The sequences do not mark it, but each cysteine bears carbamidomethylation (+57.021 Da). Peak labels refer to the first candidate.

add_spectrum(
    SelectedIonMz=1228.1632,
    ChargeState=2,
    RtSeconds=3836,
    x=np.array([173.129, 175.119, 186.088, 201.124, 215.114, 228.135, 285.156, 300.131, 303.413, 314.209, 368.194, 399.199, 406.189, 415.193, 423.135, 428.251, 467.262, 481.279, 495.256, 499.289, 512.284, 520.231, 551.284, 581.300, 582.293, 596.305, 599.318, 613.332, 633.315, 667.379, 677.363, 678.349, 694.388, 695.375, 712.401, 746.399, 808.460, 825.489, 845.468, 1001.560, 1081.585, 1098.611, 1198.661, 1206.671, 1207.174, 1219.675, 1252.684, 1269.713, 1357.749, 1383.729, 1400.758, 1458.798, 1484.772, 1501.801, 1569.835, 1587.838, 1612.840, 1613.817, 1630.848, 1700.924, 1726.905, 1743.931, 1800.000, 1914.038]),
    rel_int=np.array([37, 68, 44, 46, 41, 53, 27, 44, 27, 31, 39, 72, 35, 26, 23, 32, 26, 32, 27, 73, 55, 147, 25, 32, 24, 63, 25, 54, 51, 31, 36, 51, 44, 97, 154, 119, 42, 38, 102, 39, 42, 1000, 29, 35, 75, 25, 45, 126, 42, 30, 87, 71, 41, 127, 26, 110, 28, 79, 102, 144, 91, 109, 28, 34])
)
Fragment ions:
1098.611	y10
712.401	b7
520.231	y4
1501.801	y13
1269.713	y11
746.399	y6
1743.931	y15
845.468	y7
1630.848	y14
695.375	b7-NH3
1726.905	y15-NH3
1400.758	y12
1613.817	y14-NH3
499.289	b5
399.199	internal-NANV
175.119	y1
596.305	b6-NH3
613.332	b6
228.135	internal-IN
633.315	y5
201.124	b2
1252.684	y11-NH3
694.388	b7-H2O
186.088	internal-NA
300.131	internal-NAN
808.460	b8-NH3
1081.585	y10-NH3
1484.772	y13-NH3
1001.560	y9
825.489	b8
173.129	a2
406.189	y3
481.279	b5-H2O
428.251	b4
314.209	b3
1383.729	y12-NH3
1612.840	y14-H2O
285.156	internal-ANV
Best match: SLINANVIETMK[Carbamyl]PGVVLINCAR (highly likely)
Molecular formula: C105H183N31O32S2; Calculated monoisotopic mass: 2454.3087 Da; Intensity explained: 76%; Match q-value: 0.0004; Protein's organism: Candidatus Nitrospira; Precursor neutral mass: 2454.312 Da; Order not fixed by the main ion series: S1-L2, G14-V15, C20-A21

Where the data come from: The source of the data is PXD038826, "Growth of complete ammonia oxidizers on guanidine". The sample was sourced from Candidatus Nitrospira inopinata. Proteomics of the comammox bacterium Nitrospira inopinata grown on guanidine or ammonium as sole substrate. The design compares protein expression between the two substrate treatments, with replicate cultures. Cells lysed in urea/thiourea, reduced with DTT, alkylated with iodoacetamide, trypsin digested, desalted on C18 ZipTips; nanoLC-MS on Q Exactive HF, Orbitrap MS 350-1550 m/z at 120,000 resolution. The protease used was trypsin. Run on Q Exactive HF, fragmented with HCD.